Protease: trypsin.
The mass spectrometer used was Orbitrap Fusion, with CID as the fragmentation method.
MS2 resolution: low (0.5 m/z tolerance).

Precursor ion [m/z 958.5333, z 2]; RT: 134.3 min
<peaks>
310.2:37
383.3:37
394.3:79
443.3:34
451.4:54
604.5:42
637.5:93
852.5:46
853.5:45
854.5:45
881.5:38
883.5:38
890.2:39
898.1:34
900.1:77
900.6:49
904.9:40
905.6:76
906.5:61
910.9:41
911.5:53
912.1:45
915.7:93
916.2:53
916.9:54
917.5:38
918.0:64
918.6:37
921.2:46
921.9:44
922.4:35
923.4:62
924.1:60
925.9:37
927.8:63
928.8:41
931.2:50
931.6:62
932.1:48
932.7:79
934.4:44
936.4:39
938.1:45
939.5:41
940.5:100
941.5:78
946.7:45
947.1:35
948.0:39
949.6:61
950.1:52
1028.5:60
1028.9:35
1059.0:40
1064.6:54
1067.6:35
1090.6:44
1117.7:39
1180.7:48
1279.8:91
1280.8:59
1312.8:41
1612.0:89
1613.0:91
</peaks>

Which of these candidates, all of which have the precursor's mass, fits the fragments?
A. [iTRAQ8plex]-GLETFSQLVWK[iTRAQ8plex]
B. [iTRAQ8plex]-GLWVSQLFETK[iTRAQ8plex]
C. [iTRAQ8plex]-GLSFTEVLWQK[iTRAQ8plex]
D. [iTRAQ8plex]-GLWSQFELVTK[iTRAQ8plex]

A - [iTRAQ8plex]-GLETFSQLVWK[iTRAQ8plex]. Number of matched b and y ions: 10 for A, 2 for B, 3 for C and 1 for D.

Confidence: 98%
Labelled peaks:
451.4	y1
637.5	y2
1064.6	y6
1312.8	y8
604.5	b3
852.5	b5
939.5	b6
1067.6	b7
1180.7	b8
1279.8	b9
949.6	precursor-H2O²⁺
1280.8	b9 M+1